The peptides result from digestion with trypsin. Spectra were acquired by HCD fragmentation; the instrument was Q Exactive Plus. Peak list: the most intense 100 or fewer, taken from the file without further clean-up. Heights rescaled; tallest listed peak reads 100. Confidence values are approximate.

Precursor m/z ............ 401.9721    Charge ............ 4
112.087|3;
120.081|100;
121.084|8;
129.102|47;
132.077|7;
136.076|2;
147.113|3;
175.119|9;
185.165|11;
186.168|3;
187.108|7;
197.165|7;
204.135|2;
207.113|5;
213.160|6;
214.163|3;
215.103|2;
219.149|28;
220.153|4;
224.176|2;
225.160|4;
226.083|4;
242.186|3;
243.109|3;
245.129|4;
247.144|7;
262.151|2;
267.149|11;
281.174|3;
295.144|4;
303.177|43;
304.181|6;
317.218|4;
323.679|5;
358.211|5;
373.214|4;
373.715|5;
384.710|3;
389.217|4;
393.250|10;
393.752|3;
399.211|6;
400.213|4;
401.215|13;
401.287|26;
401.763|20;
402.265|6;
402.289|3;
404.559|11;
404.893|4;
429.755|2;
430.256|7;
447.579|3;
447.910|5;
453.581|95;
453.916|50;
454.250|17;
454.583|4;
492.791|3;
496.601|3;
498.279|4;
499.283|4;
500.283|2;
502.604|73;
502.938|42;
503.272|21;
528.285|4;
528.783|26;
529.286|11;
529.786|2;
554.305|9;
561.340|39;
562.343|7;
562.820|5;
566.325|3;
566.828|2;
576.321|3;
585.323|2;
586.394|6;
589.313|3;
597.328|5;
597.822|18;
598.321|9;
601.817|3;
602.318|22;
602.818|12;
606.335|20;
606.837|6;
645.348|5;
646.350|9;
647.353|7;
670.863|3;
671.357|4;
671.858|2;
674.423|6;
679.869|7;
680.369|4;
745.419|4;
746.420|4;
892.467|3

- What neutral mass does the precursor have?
  1603.859 Da [(m/z − 1.00728) × 4].

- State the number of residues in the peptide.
  13 residues long.

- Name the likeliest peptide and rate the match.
  1. VFFSSIRPPRDQR: firm

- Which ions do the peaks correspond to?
  120.081 [imm(F)]; 453.581 [y11^3+]; 502.604 [y12^3+]; 453.916 [y11^3+ 13C]; 303.177 [y2]; 502.938 [y12^3+ 13C]; 219.149 [a2]; 503.272 [y12^3+ 13C2]; 606.335 [y10^2+]; 597.822 [y10-NH3^2+]; 454.250 [y11^3+ 13C2]; 404.559 [y10^3+]; 267.149 [int FF-CO]; 598.321 [y10-NH3^2+ 13C]; 554.305 [y9-NH3^2+]; 175.119 [y1]; 121.084 [imm(F) 13C]; 679.869 [y11^2+]; 247.144 [b2]; 606.837 [y10^2+ 13C]; 304.181 [y2 13C]; 562.820 [y9^2+]; 597.328 [y10-H2O^2+]; 680.369 [y11^2+ 13C]; 404.893 [y10^3+ 13C]; 671.357 [y5]; 454.583 [y11^3+ 13C3]; 220.153 [a2 13C]; 295.144 [int FF]; 384.710 [y6^2+]; 112.087 [imm(R-NH3)]; 670.863 [y11-H2O^2+]

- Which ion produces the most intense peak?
  Ion imm(F) is the peak at m/z 120.081: the immonium ion of phenylalanine.

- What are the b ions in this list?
  b2.

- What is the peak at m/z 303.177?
  The m/z 303.177 peak is y2, meaning the last 2 residues (QR), charge 1+.

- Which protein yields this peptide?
  Staphylococcal nuclease domain-containing protein 1 (Tudor-SN, Q9W0S7), residues 373 to 385.